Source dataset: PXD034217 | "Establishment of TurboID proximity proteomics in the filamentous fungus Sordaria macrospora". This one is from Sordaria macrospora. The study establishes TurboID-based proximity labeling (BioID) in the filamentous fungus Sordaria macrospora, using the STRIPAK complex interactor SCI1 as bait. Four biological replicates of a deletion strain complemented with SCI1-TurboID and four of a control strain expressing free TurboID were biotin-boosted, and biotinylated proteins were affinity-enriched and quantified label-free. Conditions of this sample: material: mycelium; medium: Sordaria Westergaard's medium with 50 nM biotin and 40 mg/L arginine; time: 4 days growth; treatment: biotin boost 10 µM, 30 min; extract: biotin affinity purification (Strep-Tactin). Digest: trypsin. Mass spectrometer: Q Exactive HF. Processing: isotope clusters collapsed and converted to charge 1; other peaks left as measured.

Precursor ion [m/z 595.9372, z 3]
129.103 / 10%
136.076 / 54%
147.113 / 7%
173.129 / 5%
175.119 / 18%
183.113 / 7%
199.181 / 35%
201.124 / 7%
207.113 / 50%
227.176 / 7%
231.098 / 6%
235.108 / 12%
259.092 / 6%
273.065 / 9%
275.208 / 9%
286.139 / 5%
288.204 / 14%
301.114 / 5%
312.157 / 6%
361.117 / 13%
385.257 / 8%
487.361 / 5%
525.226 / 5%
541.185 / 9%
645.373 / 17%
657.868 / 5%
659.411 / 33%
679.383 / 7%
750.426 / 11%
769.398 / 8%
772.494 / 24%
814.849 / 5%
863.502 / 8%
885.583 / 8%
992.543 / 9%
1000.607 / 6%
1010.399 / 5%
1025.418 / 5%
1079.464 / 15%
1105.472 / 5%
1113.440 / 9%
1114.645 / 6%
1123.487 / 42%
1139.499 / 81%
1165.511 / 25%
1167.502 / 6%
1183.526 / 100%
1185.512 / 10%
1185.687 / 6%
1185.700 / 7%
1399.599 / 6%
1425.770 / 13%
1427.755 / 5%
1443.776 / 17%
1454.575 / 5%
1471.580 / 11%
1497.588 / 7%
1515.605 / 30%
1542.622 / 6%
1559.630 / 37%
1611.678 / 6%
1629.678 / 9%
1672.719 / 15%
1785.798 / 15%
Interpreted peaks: 175.119 y1 +R, 288.204 y2 +L, 385.257 y3 +P, 645.373 y5 +PY, 1399.599 y12, 1559.630 y13 +C[Carbamidomethyl], 1672.719 y14 +I, 227.176 b2 +II, 1010.399 b9, 1611.678 b14, 199.181 a2, 1785.798 prec, 136.076 imm Y
Top hit: IIC[Carbamidomethyl]TDPNTGMPYPLR with a calcium ion in place of two protons (+37.947 Da); the site is not settled (confidence 0.90)
From protein: Biotin carboxylase (SMACR_09567, A0A8S8ZG96)
Organism: Sordaria macrospora
Neutral mass: 1784.790 Da